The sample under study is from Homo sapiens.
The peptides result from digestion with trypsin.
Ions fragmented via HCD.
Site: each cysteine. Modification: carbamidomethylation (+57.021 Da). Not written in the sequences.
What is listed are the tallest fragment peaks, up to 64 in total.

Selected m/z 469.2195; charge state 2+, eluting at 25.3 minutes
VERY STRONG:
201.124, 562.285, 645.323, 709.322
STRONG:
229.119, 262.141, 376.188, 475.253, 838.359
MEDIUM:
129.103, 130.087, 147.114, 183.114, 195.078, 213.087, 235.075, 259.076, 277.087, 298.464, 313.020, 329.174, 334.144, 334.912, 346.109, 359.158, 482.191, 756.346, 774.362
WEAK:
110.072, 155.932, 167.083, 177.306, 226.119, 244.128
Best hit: VEM(+15.99)SVNDK
Confidence: 0.99
Modified residues: oxidation on M3
Calculated monoisotopic mass: 936.4222 Da
Mass error: +2.3 ppm
Share of listed intensity explained: 86%
Cleavages seen: 7 of 7
From protein: tRNA (guanine(27)-N(2))-dimethyltransferase (TRMT1L, Q7Z2T5)
Organism: Homo sapiens
Measured neutral mass: 936.424 Da
Peak annotations: y1-H2O (129.103), y1-NH3 (130.087), y1 (147.114), a2 (201.124), b2 (229.119), int(M(+15.99)S) (235.075), y2-H2O (244.128), int(EM(+15.99)-H2O) (259.076), y2 (262.141), int(EM(+15.99)) (277.087), int(M(+15.99)SV) (334.144), y3-NH3 (359.158), y3 (376.188), y4 (475.253), y5 (562.285), y6-CH4SO (645.323), y6 (709.322), y7-CH4SO (774.362), y7 (838.359)